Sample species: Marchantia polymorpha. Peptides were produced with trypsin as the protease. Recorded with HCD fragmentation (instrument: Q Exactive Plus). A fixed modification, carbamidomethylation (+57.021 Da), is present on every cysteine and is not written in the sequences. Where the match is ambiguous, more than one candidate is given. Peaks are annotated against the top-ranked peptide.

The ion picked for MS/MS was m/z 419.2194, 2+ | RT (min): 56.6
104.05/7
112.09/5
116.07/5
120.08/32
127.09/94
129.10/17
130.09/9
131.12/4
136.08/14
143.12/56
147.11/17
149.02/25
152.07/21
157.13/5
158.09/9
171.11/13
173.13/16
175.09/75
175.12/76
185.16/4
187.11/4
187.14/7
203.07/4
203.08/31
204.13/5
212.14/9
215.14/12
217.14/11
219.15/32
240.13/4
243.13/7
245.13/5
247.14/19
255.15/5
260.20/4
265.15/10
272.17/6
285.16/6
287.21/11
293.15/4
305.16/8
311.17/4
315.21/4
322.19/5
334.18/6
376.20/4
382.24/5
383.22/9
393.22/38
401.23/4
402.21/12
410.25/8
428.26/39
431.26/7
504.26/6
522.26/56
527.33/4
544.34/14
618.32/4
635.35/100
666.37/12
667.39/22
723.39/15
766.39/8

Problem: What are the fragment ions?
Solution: 635.35: y5 | 175.12: y1 | 175.09: a2 | 522.26: y4 | 393.22: y3 | 120.08: F immonium | 203.08: b2 | 215.14: internal LE-28 | 217.14: internal ML-28 | 158.09: y1-17 | 305.16: y2-17 | 766.39: y6 | 243.13: internal LE | 104.05: M immonium | 504.26: y4-18 | 245.13: internal ML | 112.09: R-17 immonium | 322.19: y2 | 376.20: y3-17 | 618.32: y5-17

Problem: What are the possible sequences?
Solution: AMLEAFR
Match probability: 0.99

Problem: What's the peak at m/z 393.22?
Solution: The peak at m/z 393.22 comes from y3, that is, the last 3 residues (AFR), charge 1+.

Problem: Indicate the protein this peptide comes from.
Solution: Ferredoxin--nitrite reductase, chloroplastic (Mp_3g24720, A0AAF6B4F9), residues 353 to 359.

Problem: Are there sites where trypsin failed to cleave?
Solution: The peptide contains none.